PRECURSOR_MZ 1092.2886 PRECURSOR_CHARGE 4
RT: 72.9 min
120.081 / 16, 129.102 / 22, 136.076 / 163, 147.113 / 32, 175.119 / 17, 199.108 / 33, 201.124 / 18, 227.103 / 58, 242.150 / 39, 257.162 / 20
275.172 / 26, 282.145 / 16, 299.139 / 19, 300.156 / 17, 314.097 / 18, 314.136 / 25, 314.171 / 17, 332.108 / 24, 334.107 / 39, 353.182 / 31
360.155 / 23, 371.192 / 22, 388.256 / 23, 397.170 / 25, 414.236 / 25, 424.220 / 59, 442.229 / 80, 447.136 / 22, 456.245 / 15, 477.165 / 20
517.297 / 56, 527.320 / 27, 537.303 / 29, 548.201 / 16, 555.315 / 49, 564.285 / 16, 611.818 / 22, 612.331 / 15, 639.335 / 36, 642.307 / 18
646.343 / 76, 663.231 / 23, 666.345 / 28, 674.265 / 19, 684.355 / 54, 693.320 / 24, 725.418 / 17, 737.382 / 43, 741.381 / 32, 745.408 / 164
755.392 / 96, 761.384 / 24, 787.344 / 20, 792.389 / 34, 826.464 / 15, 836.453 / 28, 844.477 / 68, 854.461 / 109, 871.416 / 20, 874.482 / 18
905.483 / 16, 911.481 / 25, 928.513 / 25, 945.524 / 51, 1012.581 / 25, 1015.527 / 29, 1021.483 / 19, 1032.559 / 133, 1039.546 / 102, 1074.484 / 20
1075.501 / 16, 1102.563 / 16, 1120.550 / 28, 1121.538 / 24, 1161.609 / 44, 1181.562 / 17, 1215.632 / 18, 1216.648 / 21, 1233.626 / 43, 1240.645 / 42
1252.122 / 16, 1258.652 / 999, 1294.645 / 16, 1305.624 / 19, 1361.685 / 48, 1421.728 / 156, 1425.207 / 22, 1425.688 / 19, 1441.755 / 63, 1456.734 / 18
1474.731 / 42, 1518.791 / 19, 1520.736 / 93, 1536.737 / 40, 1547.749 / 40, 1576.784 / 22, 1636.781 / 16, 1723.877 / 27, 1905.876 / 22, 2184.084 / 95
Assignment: EGLAAIEAVGQPFDPNLHEAVLQVDSEDYPESTVVEELQK 0.99
Molecular formula: C192H297N47O69; Precursor mass error: +1.8 ppm; Bonds covered: 22 of 39
Peak annotations: 147.11 (y1); 275.17 (y2); 388.26 (y3); 517.30 (y4); 646.34 (y5); 745.41 (y6); 844.48 (y7); 945.52 (y8); 1032.56 (y9); 1161.61 (y10); 1258.65 (y11); 1421.73 (y12); 1536.74 (y13); 300.16 (b3); 371.19 (b4); 442.23 (b5); 555.32 (b6); 684.36 (b7); 755.39 (b8); 854.46 (b9); 911.48 (b10); 1039.55 (b11); 129.10 (y1-H2O); 257.16 (y2-H2O); 826.46 (y7-H2O); 1015.53 (y9-NH3); 1240.65 (y11-H2O); 282.15 (b3-H2O); 353.18 (b4-H2O); 424.22 (b5-H2O); 537.30 (b6-H2O); 666.35 (b7-H2O); 737.38 (b8-H2O); 836.45 (b9-H2O); 414.24 (a5); 527.32 (a6); 199.11 (internal PE-CO); 201.12 (internal TV); 227.10 (internal PE); 242.15 (internal LQ); 314.10 (internal DSE-H2O); 314.14 (internal PES); 314.17 (internal AIE); 332.11 (internal DSE); 360.16 (internal PFD); 447.14 (internal DSED); 456.25 (internal LQVD); 120.08 (imm(F)); 136.08 (imm(Y))

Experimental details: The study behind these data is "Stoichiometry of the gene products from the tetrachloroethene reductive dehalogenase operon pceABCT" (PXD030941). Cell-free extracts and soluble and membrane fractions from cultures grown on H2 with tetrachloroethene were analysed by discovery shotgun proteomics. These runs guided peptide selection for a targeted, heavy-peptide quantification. Proteins were proteolysed with trypsin. Spectra were acquired on Orbitrap Exploris 480.